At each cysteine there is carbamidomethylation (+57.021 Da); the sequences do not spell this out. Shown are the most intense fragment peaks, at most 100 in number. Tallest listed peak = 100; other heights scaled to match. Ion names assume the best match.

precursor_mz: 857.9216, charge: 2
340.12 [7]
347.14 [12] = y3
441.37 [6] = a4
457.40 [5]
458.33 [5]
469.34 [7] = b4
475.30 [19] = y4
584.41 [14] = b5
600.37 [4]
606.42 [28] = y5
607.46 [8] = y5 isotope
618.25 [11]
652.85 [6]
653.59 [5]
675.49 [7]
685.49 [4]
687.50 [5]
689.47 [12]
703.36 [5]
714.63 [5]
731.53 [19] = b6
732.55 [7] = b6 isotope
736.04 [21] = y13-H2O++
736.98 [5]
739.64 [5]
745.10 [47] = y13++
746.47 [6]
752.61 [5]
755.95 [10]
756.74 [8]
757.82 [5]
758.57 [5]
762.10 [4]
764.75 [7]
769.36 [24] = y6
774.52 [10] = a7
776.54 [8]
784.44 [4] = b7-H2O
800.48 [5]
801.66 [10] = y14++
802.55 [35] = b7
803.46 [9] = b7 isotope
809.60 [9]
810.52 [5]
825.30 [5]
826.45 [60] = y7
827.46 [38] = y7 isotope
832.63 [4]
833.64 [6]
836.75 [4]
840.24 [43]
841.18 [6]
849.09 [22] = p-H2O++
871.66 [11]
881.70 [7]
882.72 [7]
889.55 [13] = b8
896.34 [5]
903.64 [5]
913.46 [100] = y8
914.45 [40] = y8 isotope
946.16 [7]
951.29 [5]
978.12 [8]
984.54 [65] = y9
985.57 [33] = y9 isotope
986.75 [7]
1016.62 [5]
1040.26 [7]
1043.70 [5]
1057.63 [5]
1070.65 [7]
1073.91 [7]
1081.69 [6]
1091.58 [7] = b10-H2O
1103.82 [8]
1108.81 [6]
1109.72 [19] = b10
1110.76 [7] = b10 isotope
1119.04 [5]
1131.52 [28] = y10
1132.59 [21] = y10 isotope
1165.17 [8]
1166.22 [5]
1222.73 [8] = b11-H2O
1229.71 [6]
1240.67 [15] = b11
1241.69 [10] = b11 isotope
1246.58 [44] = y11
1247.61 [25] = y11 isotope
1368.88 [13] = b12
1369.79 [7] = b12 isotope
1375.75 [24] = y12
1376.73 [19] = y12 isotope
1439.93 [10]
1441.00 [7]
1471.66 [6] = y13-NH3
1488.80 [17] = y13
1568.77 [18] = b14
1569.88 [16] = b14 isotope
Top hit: ILLEDFASGYMQAEK
Match probability: 0.99
PTMs: none; Monoisotopic mass: 1713.8284 Da; Intensity explained: 71%; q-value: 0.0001; Protein match: Surfactin synthase subunit 2 (srfAB, Q04747); Residues whose order the peaks leave open: A13-E14

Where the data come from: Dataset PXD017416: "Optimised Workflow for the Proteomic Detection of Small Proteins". The sample under study is from Bacillus subtilis subsp. subtilis str. 168. It compares small protein enrichment on small-pore solid phase material, alternative proteases to trypsin (Lys-C, Arg-C, chymotrypsin) and a proteogenomic search database, and applies the protocol to cells grown under 14 conditions. Sample details: strain: 168 trp+; material: cells; extract: trypsin digest; method: LTQ Orbitrap Elite, CID. Protein digestion was performed with trypsin. Fragmentation mode: CID. Fragments were measured at unit resolution, so match them within 0.5 m/z.